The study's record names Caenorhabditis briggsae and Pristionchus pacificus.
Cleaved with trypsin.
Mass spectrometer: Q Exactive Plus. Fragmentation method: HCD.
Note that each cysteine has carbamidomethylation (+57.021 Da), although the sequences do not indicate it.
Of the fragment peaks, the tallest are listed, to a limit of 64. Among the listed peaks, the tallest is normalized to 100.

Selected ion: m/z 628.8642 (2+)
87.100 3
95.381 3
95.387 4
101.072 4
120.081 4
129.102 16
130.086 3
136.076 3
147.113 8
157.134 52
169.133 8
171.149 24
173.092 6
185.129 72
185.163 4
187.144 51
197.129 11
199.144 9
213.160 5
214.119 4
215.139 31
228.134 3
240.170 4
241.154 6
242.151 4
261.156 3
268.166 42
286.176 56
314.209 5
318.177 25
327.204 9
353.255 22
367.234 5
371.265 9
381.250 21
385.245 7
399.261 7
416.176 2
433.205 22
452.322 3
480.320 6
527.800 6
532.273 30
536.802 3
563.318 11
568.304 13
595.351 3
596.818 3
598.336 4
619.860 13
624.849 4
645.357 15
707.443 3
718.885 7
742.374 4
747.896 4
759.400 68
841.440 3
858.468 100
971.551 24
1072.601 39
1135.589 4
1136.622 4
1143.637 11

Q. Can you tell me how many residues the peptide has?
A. 12 residues in total.

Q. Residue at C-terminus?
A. Lysine, written K.

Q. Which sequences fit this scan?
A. LATIVNIVDGNK (0.99)

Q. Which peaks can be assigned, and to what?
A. 858.468 = y8+; 185.129 = b2+; 759.400 = y7+; 286.176 = b3+; 157.134 = a2+; 187.144 = int. TI-CO; 268.166 = b3-H2O+; 1072.601 = y10+; 215.139 = int. TI; 532.273 = y5+; 318.177 = y3+; 971.551 = y9+; 433.205 = y4+; 381.250 = b4-H2O+; 129.102 = y1-H2O+; 645.357 = y6+; 619.860 = prec-H2O++; 563.318 = y11-H2O++; 197.129 = int. TI-H2O; 1143.637 = y11+; 371.265 = a4+; 327.204 = int. IVN; 147.113 = y1+; 385.245 = int. ATIV; 399.261 = b4+; 527.800 = y10-H2O++; 480.320 = b5-H2O+; 173.092 = int. AT; 314.209 = int. TIV; 213.160 = int. IV; 185.163 = int. IV-CO; 742.374 = y7-NH3+; 214.119 = int. VN; 841.440 = y8-NH3+; 228.134 = int. NI; 130.086 = y1-NH3+; 261.156 = y2+; 595.351 = b6-NH3+; 536.802 = y10++; 707.443 = b7-H2O+; 416.176 = y4-NH3+

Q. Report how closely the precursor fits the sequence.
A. Calculation gives m/z 628.8641, hence an error of +0.2 ppm.

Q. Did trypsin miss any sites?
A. None.

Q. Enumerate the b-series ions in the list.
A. b2, b3 and b4.

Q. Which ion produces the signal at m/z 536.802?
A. Ion: y10++. m/z: 536.802. Corresponds to the last 10 residues (TIVNIVDGNK), charge 2+.